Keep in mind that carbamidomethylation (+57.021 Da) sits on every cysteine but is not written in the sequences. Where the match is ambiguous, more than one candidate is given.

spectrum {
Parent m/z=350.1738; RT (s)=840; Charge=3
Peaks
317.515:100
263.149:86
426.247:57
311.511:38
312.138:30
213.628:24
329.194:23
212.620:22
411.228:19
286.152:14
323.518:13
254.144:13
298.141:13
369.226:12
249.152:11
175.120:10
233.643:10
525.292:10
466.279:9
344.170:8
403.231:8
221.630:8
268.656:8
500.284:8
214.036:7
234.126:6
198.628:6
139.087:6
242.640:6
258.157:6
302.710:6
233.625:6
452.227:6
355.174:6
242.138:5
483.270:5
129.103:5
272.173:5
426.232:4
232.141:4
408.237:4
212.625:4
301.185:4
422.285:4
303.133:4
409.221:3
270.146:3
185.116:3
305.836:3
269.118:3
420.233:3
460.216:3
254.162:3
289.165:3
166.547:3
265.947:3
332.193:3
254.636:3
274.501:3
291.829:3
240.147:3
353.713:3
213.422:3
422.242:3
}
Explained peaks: {"y1": 175.12, "b3-18^2": 212.63, "y4^2": 213.63, "b3^2": 221.63, "y2": 232.14, "a2": 258.16, "b4-98^2": 263.15, "b2": 286.15, "b4-18^2": 303.13, "b4^2": 312.14, "precursor-98^3": 317.52, "y3": 329.19, "precursor-18^3": 344.17, "y4-18": 408.24, "y4-17": 409.22, "y4": 426.25, "b4-98": 525.29}
Possible sequences:
1) ERRT[Phospho]PPGR (prob. 99%)
Elemental formula: C39H70N17O15P
Share of listed intensity explained: 55%
Bonds covered: 6 of 7
Protein: Peptidyl-prolyl cis-trans isomerase G (PPIG, Q13427)
Position in protein: 608-615
Species: Homo sapiens
Residues whose order the peaks leave open: E1-R2

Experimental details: Taxonomy: Homo sapiens. Conditions of this sample: material: brain tissue, perirhinal cortex; clinical group: Alzheimer's disease (Braak stage III-IV); extract: Fe(III)-IMAC phosphopeptide enrichment. Digestion enzyme: trypsin. Tandem mass spectra were obtained on Q Exactive HF by means of HCD fragmentation.